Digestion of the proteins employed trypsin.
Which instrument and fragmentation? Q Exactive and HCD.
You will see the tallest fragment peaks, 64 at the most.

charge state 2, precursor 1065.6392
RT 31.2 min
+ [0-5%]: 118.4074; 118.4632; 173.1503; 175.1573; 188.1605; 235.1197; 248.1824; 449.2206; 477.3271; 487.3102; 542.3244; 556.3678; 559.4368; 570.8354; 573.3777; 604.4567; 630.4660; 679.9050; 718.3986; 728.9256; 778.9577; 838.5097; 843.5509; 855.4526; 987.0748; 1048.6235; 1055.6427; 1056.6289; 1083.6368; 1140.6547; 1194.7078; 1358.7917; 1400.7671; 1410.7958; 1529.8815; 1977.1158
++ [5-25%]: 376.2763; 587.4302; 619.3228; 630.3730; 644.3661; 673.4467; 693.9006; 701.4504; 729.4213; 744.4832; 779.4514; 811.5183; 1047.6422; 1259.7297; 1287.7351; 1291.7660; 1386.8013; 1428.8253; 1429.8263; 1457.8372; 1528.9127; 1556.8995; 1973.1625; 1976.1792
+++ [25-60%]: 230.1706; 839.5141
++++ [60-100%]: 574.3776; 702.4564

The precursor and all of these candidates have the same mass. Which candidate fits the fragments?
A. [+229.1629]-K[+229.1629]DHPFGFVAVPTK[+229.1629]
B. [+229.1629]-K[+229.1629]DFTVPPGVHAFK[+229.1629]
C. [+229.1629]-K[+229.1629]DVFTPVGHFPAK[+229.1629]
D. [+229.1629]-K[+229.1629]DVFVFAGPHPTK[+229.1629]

Answer: A, [+229.1629]-K[+229.1629]DHPFGFVAVPTK[+229.1629]. Matched b and y ions per candidate: 24 for A, 4 for B, 4 for C and 10 for D.

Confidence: 99%
Ions assigned: y1 = 376.28, y2 = 477.33, y3 = 574.38, y4 = 673.45, y5 = 744.48, y6 = 843.55, y8 = 1047.64, y9 = 1194.71, y10 = 1291.77, y11 = 1428.83, b1 = 587.43, b2 = 702.46, b3 = 839.51, b5 = 1083.64, b6 = 1140.65, b6^2 = 570.84, b7 = 1287.74, b7^2 = 644.37, b8 = 1386.80, b8^2 = 693.90, b9 = 1457.84, b9^2 = 729.42, b10 = 1556.90, b10^2 = 778.96, y3-18 = 556.37, a1 = 559.44, a3 = 811.52, a5 = 1055.64, a7 = 1259.73, a10 = 1528.91, p-18^2 = 1056.63, internal HP = 235.12, internal PFGF = 449.22, internal PFGFVA = 619.32, tag ion = 230.17, y11 iso1 = 1429.83